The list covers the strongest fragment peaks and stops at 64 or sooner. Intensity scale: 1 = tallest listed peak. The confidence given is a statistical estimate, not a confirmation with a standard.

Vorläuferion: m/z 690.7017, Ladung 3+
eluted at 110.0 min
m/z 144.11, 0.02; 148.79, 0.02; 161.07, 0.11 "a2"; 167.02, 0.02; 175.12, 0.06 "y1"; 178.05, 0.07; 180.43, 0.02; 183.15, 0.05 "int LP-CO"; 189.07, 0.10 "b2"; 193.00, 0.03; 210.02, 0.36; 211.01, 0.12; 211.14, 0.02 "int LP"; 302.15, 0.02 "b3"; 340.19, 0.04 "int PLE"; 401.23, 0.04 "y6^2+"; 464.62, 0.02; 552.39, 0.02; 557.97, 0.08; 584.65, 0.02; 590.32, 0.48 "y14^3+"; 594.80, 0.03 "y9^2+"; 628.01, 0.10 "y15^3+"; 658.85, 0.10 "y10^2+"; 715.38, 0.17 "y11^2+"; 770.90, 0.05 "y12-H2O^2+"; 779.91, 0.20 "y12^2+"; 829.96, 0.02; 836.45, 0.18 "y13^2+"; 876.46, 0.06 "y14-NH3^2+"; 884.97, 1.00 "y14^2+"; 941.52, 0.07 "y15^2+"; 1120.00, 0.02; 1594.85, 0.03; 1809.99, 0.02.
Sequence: GMLPLEIKEEELREVER
Conf.: almost certain, 99%
PTMs: none
Formula: C89H152N24O30S
Theoretical neutral mass: 2069.0827 Da
Precursor mass error: +0.3 ppm
Explained intensity: 76%
Backbone bonds with an ion: 9 of 16
Precursor neutral mass: 2069.083 Da

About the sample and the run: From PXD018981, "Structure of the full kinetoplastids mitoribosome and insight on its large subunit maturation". The study covers Leishmania tarentolae and Trypanosoma cruzi cruzi. The sample was digested using trypsin. Instrument for these spectra: Q Exactive.